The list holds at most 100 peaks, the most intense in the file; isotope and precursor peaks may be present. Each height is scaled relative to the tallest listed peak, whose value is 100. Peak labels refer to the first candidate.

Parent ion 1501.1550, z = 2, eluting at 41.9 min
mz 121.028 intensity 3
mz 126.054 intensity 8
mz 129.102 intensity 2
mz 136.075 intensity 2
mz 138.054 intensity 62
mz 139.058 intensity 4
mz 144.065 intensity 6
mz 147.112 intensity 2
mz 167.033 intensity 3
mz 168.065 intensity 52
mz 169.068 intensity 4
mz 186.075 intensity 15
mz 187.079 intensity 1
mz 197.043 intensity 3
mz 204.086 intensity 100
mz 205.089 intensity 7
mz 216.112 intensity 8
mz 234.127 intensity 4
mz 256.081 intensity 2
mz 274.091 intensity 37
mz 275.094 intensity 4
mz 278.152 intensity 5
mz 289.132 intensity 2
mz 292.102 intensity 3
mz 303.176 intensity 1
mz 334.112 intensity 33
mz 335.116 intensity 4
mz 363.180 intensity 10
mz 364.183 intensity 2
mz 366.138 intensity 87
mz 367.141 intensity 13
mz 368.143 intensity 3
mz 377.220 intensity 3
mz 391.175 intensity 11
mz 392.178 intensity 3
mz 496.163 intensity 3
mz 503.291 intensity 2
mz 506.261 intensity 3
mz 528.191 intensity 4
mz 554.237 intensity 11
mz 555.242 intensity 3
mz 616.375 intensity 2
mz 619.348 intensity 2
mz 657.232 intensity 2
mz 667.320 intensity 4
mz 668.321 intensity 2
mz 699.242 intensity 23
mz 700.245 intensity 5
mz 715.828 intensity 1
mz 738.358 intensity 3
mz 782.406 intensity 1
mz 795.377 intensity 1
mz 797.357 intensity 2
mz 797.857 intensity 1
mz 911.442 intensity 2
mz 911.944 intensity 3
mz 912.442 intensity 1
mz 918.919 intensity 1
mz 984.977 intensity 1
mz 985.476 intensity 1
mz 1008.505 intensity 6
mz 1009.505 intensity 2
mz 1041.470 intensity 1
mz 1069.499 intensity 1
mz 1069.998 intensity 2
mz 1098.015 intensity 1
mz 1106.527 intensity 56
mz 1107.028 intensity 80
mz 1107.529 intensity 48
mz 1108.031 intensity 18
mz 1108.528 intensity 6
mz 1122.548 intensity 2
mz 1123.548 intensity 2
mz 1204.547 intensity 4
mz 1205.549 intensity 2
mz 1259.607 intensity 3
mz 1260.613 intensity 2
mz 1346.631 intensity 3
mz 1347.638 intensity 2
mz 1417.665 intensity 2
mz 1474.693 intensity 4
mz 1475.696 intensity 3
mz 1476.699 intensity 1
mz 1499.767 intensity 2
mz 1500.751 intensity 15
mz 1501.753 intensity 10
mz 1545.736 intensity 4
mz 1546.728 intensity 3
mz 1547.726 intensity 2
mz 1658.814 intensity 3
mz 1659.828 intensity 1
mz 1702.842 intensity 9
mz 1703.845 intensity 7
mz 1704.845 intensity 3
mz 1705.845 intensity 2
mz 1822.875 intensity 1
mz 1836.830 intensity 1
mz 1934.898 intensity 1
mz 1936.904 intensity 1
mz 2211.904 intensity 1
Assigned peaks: none made
Interpretation: unknown
Neutral mass: 3000.295 Da

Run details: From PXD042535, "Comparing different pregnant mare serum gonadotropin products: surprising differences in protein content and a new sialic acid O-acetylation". The biological source of the sample is Equus caballus. The study compares the protein composition and the site-specific N-glycosylation of four commercial pregnant mare serum gonadotropin (equine chorionic gonadotropin) products by proteomics. Each product is one run, analysed for protein identification and glycopeptides. Sample conditions: material: pregnant mare serum gonadotropin product; product: company A. Peptides were produced with trypsin as the protease. The experiment used Q Exactive as its mass spectrometer.